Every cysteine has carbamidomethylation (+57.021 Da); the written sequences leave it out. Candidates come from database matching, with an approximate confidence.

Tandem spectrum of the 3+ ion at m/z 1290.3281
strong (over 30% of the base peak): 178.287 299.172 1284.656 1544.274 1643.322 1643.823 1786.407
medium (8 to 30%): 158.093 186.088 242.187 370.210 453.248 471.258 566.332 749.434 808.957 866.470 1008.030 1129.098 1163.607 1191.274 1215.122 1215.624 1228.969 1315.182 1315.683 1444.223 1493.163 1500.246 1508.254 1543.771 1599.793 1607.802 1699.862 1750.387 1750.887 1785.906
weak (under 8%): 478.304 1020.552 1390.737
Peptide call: NALATIAQAQEESLGDNKPADDLLNLE[Methyl]GVDRDLAFK
Estimated confidence: high, 90%
Mods: methylation on E27
Chemical formula: C166H270N46O60
Error: +3.5 ppm
Explained intensity: 78%
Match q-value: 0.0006
From protein: Transcription termination/antitermination protein NusA (nusA, P0AFF8)
Residues: 412-447
Species: Escherichia coli
Fragment annotation:
158.093: a2
186.088: b2
299.172: b3
370.210: b4
453.248: b5-H2O
471.258: b5
478.304: y4
566.332: b6-H2O
749.434: y6
808.957: y14++
866.470: y15++
1008.030: y18++
1020.552: y9
1129.098: y20++
1163.607: y10
1215.122: y22++
1215.624: y22++ iso1
1284.656: prec-NH3+++
1315.182: y24++
1315.683: y24++ iso1
1390.737: y12
1444.223: y26++
1508.254: y27++
1543.771: y28++
1544.274: y28++ iso1
1607.802: y29++
1643.322: y30++
1643.823: y30++ iso1
1699.862: y31++
1750.387: y32++
1750.887: y32++ iso1
1785.906: y33++
1786.407: y33++ iso1

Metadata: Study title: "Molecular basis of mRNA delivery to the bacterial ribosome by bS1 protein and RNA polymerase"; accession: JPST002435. Sample source (organism): Escherichia coli. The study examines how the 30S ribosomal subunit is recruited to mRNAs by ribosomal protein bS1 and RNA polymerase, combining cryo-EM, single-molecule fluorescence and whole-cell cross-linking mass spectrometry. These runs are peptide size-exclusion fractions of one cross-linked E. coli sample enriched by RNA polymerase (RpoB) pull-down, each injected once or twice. Recorded for this sample: fraction: peptide SEC fraction 5. Proteolysis was carried out with trypsin. Tandem mass spectra were obtained on Orbitrap Fusion Lumos by means of HCD fragmentation.